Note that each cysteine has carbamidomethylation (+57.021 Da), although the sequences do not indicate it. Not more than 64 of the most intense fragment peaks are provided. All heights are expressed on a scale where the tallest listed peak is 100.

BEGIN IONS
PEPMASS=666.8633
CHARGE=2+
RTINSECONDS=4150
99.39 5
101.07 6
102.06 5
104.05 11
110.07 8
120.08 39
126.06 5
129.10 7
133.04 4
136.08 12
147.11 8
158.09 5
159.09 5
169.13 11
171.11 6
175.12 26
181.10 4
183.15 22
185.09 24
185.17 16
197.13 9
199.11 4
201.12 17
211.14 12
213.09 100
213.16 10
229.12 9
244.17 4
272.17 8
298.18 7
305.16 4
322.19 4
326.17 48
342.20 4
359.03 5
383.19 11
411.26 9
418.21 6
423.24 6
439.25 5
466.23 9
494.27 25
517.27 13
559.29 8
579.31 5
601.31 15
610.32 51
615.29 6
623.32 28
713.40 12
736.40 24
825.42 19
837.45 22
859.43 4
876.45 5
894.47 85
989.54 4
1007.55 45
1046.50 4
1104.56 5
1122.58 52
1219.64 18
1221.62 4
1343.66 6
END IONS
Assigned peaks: imm. E = 102.06; imm. F = 120.08; y1-NH3 = 158.09; int. LG = 171.11; y1 = 175.12; a2 = 183.15; int. PD-CO = 185.09; int. DL-CO = 201.12; b2 = 211.14; int. PD = 213.09; int. DL = 229.12; a3 = 298.18; y2-NH3 = 305.16; y2 = 322.19; b3 = 326.17; int. PDLG = 383.19; a4 = 411.26; y3 = 423.24; b4 = 439.25; y4 = 494.27; b6-H2O = 579.31; y11-H2O 2+ = 601.31; y11 2+ = 610.32; y5 = 623.32; y6 = 736.40; y7 = 837.45; y8-H2O = 876.45; y8 = 894.47; y9-H2O = 989.54; y9 = 1007.55; y10-H2O = 1104.56; y10 = 1122.58; y11 = 1219.64
Interpretation: IPDLGTLEATFR (0.99)
Modified residues: none; Elemental formula: C60H97N15O19; Calculated monoisotopic mass: 1331.7085 Da; Mass error: +2.6 ppm; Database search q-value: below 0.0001; Observed mass: 1331.712 Da

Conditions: Protease for the digest: trypsin. Precursor fragmentation: HCD.